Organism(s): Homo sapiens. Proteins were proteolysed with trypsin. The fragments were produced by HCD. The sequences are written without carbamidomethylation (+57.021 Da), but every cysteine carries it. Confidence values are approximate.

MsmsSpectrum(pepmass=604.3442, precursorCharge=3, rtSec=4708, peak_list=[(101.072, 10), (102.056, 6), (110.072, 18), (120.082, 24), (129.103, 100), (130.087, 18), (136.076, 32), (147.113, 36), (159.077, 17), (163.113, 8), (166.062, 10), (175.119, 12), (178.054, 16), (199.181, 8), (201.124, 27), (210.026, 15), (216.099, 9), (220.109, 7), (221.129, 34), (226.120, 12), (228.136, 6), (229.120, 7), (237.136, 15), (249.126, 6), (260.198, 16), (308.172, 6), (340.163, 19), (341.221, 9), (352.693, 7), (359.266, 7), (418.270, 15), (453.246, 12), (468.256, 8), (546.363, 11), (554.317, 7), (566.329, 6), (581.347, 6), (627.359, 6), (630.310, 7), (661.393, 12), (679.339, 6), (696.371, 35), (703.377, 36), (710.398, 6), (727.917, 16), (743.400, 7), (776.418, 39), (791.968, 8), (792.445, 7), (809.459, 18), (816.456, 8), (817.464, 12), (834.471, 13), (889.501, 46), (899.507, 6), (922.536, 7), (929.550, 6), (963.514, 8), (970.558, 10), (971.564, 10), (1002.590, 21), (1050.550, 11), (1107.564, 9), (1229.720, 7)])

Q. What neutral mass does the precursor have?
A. Subtract 1.00728 from the m/z and multiply the result by 3: 1810.011 Da.

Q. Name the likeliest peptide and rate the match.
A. DLKPQNLLIDDKGTIK
Reliability: probable, 90%
Other possibilities: n/a

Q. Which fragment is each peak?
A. [(101.072, "immonium Q"), (129.103, "y1-H2O"), (130.087, "y1-NH3"), (147.113, "y1"), (201.124, "a2"), (229.120, "b2"), (260.198, "y2"), (340.163, "PQN internal"), (341.221, "NLL internal"), (418.270, "y4"), (453.246, "PQNL internal"), (468.256, "KPQN internal"), (546.363, "y5"), (566.329, "PQNLL internal"), (661.393, "y6"), (679.339, "b6-NH3"), (696.371, "b6"), (727.917, "y13 2+"), (776.418, "y7"), (791.968, "y14 2+"), (809.459, "b7"), (889.501, "y8"), (922.536, "b8"), (1002.590, "y9"), (1229.720, "y11")]

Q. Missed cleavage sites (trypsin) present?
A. 1 left uncut: after K12.

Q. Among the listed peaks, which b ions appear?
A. b2, b6, b7 and b8.

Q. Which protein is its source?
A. Cyclin-dependent kinase 1 (CDK1, P06493), residues 128 to 143.

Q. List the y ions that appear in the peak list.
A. y1, y2, y4, y5, y6, y7, y8, y9, y11, y13 and y14.